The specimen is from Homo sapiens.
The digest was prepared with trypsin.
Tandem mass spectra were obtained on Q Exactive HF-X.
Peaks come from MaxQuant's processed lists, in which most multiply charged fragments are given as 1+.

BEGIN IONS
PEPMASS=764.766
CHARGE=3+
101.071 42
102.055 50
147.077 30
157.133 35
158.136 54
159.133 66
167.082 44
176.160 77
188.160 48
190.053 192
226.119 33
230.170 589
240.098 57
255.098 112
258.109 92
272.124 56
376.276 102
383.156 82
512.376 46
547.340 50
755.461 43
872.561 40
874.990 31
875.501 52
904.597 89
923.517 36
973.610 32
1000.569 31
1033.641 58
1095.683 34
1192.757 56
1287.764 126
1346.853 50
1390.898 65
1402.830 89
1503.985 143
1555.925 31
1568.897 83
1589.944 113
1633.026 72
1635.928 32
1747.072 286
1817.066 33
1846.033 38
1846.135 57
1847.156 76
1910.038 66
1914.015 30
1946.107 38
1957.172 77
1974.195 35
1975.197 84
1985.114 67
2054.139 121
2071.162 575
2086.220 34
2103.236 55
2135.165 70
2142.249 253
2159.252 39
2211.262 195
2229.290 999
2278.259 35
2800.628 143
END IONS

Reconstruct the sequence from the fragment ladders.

Precursor record: m/z 764.766 | charge 3+ | neutral mass 2291.276 Da.

The y series is read from the C-terminus and starts from water plus a proton (19.018):
y1 376.276: +357.258 = K(+229.16)
y3 547.340: +171.064 = possibly G + N (order not shown)
y4 904.597: +357.257 = K(+229.16)
y5 1033.641: +129.044 = E
y6 1390.898: +357.257 = K(+229.16)
y7 1503.985: +113.087 = L/I
y8 1633.026: +129.041 = E
y9 1747.072: +114.046 = N
y10 1846.135: +99.063 = V
y11 1974.195: +128.060 = Q
y12 2103.236: +129.041 = E
Remaining mass between the last y ion and MH+: 189.05 = M(+15.99) with the terminal +42.01

That gives [+42.0106]-M[+15.9949]EQVNELK[+229.1629]EK[+229.1629][gap 171.064]K[+229.1629]; these steps do not settle the rest. Leu and Ile weigh the same, so both are written L.

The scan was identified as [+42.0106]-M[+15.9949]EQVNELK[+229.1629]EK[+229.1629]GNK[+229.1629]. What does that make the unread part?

Gap 171.064 -> GN (171.064)
Total: 2291.276 Da calculated, 2291.276 Da from the precursor.

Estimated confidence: near certain, 99%
Fragment annotation: 101.071 [Imm-Q], 102.055 [Imm-E], 190.053 [b1], 230.170 [whole tag], 255.098 [b2-CH4SO], 376.276 [y1], 383.156 [b3-CH4SO], 547.340 [y3], 904.597 [y4], 1033.641 [y5], 1390.898 [y6], 1503.985 [y7], 1633.026 [y8], 1747.072 [y9], 1846.135 [y10], 1957.172 [y11-NH3], 1974.195 [y11], 2086.220 [y12-NH3], 2103.236 [y12]